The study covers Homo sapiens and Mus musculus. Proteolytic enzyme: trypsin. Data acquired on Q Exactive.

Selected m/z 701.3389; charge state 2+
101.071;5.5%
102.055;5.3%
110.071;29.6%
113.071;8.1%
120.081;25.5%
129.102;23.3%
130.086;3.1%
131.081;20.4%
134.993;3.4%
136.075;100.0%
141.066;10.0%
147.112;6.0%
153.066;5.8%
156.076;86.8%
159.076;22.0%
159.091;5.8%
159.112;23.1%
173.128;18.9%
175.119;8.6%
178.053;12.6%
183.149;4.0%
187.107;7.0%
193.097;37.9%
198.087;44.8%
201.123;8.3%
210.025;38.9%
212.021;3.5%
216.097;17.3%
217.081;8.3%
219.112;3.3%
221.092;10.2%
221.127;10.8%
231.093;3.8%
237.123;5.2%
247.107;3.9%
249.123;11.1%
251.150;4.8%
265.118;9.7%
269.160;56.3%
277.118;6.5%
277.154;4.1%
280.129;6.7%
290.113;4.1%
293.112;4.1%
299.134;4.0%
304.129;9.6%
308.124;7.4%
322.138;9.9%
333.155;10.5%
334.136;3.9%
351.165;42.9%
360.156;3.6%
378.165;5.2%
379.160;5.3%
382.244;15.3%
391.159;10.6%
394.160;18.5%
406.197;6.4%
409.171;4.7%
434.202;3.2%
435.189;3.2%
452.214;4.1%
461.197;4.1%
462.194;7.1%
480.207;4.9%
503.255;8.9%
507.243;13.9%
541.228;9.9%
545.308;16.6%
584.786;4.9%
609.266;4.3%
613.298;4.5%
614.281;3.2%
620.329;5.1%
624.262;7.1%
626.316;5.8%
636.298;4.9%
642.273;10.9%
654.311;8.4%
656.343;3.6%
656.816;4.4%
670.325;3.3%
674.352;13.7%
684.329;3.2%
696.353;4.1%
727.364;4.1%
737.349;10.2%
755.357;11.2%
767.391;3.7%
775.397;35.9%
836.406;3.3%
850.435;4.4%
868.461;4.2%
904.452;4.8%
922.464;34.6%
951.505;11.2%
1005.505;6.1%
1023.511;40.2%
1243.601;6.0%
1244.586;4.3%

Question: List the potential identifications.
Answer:
* ASGYTFTEYIIH (prob. 99%)

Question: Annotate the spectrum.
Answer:
- imm(E), 102.055
- imm(H), 110.071
- imm(F), 120.081
- a2, 131.081
- imm(Y), 136.075
- b2-H2O, 141.066
- y1, 156.076
- b2, 159.076
- internal GY-CO, 193.097
- b3-H2O, 198.087
- b3, 216.097
- internal GY, 221.092
- internal TF-CO, 221.127
- internal YT-CO, 237.123
- internal YT-H2O, 247.107
- internal TF, 249.123
- y2-H2O, 251.150
- internal YT, 265.118
- y2, 269.160
- internal YI, 277.154
- internal SGY-H2O, 290.113
- internal EY, 293.112
- internal GYT-H2O, 304.129
- internal SGY, 308.124
- internal GYT, 322.138
- a4, 351.165
- internal FTE-H2O, 360.156
- internal FTE, 378.165
- b4, 379.160
- y3, 382.244
- internal TEY, 394.160
- internal EYI, 406.197
- internal SGYT, 409.171
- a5, 452.214
- b5-H2O, 462.194
- b5, 480.207
- y8-H2O(2+), 503.255
- internal TEYI, 507.243
- internal FTEY, 541.228
- y4, 545.308
- y9-H2O(2+), 584.786
- b6-H2O, 609.266
- y10-H2O(2+), 613.298
- y5-H2O, 656.343
- y11-H2O(2+), 656.816
- y5, 674.352
- y6, 775.397
- y7-H2O, 904.452
- y7, 922.464
- y8-H2O, 1005.505
- y8, 1023.511
- y10, 1243.601

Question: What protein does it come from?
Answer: IgM heavy chain variable region (K7TR77, Mus musculus), residues 16 to 27 (shared; other genes: 1).